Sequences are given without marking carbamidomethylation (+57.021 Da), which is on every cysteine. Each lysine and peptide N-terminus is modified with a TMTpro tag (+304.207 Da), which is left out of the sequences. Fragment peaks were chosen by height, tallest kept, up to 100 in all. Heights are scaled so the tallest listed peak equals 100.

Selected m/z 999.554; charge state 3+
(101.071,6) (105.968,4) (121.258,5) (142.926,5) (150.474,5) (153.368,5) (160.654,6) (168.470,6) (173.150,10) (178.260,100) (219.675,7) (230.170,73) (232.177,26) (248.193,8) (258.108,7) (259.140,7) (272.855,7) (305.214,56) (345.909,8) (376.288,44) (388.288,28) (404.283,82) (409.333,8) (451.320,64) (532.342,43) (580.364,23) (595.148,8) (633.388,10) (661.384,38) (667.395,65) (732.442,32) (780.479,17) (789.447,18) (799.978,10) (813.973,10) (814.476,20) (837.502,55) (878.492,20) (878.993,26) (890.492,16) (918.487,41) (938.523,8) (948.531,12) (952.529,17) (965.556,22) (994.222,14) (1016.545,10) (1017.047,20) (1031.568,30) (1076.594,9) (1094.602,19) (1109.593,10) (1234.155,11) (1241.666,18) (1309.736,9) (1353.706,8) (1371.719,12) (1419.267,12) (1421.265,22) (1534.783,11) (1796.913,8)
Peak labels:
m/z 451.320: y1
m/z 580.364: y2
m/z 667.395: y3
m/z 780.479: y4
m/z 837.502: y5
m/z 965.556: y6
m/z 1094.602: y7
m/z 1241.666: y8
m/z 404.283: b1
m/z 532.342: b2
m/z 661.384: b3
m/z 789.447: b4
m/z 918.487: b5
m/z 1031.568: b6
m/z 732.442: b7^2
m/z 813.973: b8^2
m/z 878.492: b9^2
m/z 1016.545: b11^2
m/z 948.531: y6-17
m/z 1076.594: y7-18
m/z 376.288: a1
m/z 633.388: a3
m/z 890.492: a5
m/z 258.108: QE internal
m/z 101.071: imm. Q
m/z 305.214: whole tag
m/z 878.993: b9^2 iso1
m/z 1017.047: b11^2 iso1
Hits:
1. VQEQELKYEFEQGLSEK	secure
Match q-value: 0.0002; Protein's organism: Mus musculus; Measured neutral mass: 2995.640 Da

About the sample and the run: The sample was obtained from Mus musculus. Experimental condition: material: heart. Digestion enzyme: trypsin. MS/MS on Orbitrap Fusion Lumos, fragmentation by HCD.